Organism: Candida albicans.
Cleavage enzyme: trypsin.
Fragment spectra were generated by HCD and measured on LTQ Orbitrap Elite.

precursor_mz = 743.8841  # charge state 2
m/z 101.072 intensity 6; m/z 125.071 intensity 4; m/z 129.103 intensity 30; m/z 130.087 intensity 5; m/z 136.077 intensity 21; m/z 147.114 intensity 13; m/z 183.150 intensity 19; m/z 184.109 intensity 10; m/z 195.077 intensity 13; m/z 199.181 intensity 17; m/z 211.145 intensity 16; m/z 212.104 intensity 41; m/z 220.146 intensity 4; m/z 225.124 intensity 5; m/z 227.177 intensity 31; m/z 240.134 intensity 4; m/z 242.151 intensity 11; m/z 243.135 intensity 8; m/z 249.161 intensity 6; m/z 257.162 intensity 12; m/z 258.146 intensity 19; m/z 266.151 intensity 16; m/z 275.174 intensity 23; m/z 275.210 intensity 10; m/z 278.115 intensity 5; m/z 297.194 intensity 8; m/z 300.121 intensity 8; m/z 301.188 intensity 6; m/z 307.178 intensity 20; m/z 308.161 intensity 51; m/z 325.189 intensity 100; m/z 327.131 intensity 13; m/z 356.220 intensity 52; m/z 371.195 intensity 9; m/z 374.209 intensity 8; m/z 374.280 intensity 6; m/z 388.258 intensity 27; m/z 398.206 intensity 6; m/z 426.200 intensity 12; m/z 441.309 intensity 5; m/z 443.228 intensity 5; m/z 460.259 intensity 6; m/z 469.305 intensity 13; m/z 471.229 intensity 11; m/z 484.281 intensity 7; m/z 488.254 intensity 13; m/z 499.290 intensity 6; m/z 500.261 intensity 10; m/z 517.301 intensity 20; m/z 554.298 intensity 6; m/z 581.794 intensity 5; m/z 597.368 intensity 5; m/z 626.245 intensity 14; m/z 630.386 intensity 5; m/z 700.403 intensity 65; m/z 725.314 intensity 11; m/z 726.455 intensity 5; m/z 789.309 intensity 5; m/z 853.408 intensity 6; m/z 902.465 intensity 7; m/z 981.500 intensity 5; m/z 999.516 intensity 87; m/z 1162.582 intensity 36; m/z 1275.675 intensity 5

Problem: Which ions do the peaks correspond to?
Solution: 147.114 -> y1 +K, 275.210 -> y2 +K, 374.280 -> y3 +V, 700.403 -> y6 +PND, 902.465 -> y8 +SD, 999.516 -> y9 +P, 500.261 -> y9²⁺, 1162.582 -> y10 +Y, 581.794 -> y10²⁺, 1275.675 -> y11 +I, 212.104 -> b2 +NP, 325.189 -> b3 +I, 488.254 -> b4 +Y, 129.103 -> y1-H2O, 130.087 -> y1-NH3, 981.500 -> y9-H2O, 195.077 -> b2-NH3, 307.178 -> b3-H2O, 308.161 -> b3-NH3, 471.229 -> b4-NH3, 184.109 -> a2, 297.194 -> a3, 460.259 -> a4, 183.150 -> internal PI-CO, 211.145 -> internal PI, 300.121 -> internal PSD, 327.131 -> internal DPN, 374.209 -> internal PIY, 426.200 -> internal PNDV, 554.298 -> internal PNDVK, 626.245 -> internal PSDPND, 136.077 -> imm Y

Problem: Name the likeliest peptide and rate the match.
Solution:
  NPIYPSDPNDVKK, 99%